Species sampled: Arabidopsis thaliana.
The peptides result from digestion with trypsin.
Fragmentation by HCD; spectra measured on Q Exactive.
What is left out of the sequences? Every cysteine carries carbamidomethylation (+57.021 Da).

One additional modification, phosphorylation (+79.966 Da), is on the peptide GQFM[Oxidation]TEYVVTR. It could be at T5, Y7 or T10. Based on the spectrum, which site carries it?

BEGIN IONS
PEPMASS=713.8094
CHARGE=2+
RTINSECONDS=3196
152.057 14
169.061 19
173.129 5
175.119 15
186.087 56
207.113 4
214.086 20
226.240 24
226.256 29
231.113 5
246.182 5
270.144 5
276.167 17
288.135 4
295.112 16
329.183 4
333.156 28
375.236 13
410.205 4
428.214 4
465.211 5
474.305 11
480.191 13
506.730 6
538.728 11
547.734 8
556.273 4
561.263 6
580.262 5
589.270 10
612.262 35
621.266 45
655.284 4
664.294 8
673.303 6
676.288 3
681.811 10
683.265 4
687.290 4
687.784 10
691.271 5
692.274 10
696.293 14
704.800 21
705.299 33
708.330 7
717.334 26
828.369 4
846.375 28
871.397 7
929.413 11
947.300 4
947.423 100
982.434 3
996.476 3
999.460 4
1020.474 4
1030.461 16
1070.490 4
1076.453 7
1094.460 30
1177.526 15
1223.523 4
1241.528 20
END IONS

The modification sits at Y7, so the peptide is GQFM[Oxidation]TEY[Phospho]VVTR. y5 at 717.334 and y6 at 846.375: consistent with Y7, not with T5. y2 at 276.167, y3 at 375.236 and y4 at 474.305: consistent with Y7, not with T10.

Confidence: 99%
What each peak is: [(169.06, "b2-NH3"), (175.12, "y1"), (186.09, "b2"), (276.17, "y2"), (295.11, "int. FM[Oxidation]"), (333.16, "b3"), (375.24, "y3"), (465.21, "y7-H2O++"), (474.31, "y4"), (480.19, "b4"), (538.73, "y8-H2O++"), (547.73, "y8++"), (589.27, "y9-CH4SO++"), (612.26, "y9-H2O++"), (621.27, "y9++"), (676.29, "y10-H2O++"), (681.81, "precursor-CH4SO++"), (692.27, "b6-H2O"), (704.80, "precursor-H2O++"), (705.30, "precursor-NH3++"), (717.33, "y5"), (828.37, "y6-H2O"), (846.38, "y6"), (929.41, "y7-H2O"), (947.42, "y7"), (1030.46, "y8-CH4SO"), (1076.45, "y8-H2O"), (1094.46, "y8"), (1177.53, "y9-CH4SO"), (1223.52, "y9-H2O"), (1241.53, "y9")]